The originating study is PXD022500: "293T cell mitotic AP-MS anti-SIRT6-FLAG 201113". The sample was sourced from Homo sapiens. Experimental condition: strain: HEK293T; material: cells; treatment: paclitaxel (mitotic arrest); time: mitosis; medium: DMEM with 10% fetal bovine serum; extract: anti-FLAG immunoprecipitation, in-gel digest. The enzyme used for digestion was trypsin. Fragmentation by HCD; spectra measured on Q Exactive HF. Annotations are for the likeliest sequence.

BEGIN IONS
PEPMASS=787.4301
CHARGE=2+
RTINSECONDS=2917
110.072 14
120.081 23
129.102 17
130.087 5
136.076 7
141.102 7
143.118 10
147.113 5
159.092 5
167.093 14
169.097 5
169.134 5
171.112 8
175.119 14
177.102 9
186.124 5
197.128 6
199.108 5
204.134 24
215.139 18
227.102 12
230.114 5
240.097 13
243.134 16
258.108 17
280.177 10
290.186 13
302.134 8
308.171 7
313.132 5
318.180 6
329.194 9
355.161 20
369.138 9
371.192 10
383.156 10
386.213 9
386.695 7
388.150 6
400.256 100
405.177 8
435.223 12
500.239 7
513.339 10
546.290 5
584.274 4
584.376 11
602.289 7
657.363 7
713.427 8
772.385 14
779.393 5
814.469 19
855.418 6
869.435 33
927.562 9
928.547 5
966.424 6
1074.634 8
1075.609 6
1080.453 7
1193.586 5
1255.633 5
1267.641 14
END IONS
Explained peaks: none made
Suggested sequence: no confident match
Observed mass: 1572.846 Da